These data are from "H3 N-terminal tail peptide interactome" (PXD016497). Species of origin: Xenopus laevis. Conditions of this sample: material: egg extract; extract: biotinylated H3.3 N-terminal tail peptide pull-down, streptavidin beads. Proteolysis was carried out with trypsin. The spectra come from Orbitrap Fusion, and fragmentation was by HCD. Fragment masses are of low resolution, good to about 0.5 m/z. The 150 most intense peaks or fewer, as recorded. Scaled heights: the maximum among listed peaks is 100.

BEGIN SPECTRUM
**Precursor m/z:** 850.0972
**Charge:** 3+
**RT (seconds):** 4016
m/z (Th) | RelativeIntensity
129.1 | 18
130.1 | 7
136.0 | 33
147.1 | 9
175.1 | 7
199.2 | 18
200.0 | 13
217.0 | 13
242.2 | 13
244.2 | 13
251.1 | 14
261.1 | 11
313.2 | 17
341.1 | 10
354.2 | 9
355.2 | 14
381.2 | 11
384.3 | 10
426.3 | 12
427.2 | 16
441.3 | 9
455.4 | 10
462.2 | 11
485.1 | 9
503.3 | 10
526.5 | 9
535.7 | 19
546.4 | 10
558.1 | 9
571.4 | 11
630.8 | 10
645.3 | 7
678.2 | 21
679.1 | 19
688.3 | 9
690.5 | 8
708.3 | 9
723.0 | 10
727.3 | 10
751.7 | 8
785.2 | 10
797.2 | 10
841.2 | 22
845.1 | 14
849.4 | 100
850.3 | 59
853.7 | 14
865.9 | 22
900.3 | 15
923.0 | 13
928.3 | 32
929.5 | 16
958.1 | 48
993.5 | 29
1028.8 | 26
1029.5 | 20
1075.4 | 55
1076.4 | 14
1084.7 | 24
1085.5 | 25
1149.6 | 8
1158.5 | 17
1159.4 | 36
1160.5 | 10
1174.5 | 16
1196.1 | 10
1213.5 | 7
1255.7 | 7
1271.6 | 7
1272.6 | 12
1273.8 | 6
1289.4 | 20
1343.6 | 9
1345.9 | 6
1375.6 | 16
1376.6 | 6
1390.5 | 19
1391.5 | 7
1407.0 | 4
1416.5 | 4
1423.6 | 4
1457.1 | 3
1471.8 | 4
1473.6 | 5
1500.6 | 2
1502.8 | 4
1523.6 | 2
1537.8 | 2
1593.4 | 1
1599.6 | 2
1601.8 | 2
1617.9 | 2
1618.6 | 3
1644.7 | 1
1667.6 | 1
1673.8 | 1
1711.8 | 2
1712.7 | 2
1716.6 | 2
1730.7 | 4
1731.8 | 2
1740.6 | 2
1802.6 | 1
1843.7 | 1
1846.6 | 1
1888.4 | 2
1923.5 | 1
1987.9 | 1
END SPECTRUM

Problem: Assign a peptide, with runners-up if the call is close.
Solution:
1) YSLQAAAILDSSDKPDEVSPSQVK, 0.99

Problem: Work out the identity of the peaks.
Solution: y1 at 147.1, y5 at 558.1, y6 at 645.3, y10 at 1085.5, y11 at 1213.5, y13++ at 708.3, y14 at 1502.8, y15 at 1617.9, y16 at 1730.7, y16++ at 865.9, y17 at 1843.7, y18++ at 958.1, y19++ at 993.5, y20++ at 1028.8, y22++ at 1149.6, b2 at 251.1, y1-H2O at 129.1, y15-H2O at 1599.6, b7-NH3 at 688.3, immonium Y at 136.0, y16 isotope at 1731.8

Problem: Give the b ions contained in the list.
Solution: b2.